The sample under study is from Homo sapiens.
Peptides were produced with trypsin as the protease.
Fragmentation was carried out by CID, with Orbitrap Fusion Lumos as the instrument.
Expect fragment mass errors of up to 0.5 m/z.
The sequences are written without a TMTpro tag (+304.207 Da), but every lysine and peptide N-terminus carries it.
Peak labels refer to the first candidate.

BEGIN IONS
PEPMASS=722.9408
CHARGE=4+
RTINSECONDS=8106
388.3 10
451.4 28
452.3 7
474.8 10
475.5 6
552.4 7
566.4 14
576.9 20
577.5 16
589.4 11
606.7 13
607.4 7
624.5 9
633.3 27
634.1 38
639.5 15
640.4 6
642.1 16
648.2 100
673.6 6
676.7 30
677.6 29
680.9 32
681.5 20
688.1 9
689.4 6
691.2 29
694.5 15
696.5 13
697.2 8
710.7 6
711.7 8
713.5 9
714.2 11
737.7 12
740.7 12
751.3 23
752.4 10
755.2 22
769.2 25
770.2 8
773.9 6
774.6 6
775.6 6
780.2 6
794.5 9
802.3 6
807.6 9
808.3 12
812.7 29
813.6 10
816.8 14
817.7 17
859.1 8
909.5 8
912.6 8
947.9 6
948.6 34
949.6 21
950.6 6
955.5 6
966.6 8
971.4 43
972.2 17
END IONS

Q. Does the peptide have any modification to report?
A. Nope.

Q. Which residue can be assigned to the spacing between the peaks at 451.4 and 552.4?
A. Difference 101.0, in line with threonine (T) (residue mass 101.0).

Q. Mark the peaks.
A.
y1 451.4
y1 isotope 452.3
y2 552.4
a3 624.5
y3 639.5
y3 isotope 640.4
b9^2 676.7
y7^2 691.2
b11^2 755.2
y9^2 769.2
y10^2 812.7
y6 948.6
y6 isotope 949.6
b6 966.6
b12^2 971.4

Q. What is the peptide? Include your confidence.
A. IFSSVQWLSGVKPVLSTK (firm)

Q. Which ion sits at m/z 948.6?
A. m/z 948.6 is labelled y6, which refers to the last 6 residues (PVLSTK), charge 1+.

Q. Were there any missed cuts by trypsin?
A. Zero missed sites.

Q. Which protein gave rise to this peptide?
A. (E3-independent) E2 ubiquitin-conjugating enzyme (UBE2O, Q9C0C9), residues 272 to 289.

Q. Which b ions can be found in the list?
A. b6, b9, b11 and b12.